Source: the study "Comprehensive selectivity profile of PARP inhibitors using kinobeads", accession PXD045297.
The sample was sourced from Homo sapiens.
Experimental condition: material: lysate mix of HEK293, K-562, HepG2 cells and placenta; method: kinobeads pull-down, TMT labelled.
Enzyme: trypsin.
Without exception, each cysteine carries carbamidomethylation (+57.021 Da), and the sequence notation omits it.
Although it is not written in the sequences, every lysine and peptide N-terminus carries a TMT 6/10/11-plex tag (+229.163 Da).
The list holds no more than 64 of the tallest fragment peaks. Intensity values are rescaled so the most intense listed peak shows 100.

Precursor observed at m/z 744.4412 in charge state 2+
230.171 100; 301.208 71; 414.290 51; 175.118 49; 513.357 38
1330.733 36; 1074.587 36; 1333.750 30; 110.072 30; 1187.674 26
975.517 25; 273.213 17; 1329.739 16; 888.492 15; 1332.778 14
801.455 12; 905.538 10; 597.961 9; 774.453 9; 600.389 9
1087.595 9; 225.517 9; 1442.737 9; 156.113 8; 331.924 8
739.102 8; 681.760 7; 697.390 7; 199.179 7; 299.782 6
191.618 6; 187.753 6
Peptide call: AIVSSSNQALLR
Certainty: secure, 99%
Calculated mass: 1486.8670 Da
Intensity explained: 67%
From protein: Serine/threonine-protein kinase ULK3 (ULK3, Q6PHR2)
Residues whose order the peaks leave open: Q8-A9
Ions assigned: 175.12 is y1 +R, 801.46 is y7, 975.52 is y9 +SS, 1074.59 is y10 +V, 1187.67 is y11 +I, 301.21 is b1 +A, 414.29 is b2 +I, 513.36 is b3 +V, 600.39 is b4 +S, 774.45 is b6 +SS, 888.49 is b7 +N, 1087.60 is b9 +QA, 273.21 is a1, 230.17 is cleaved tag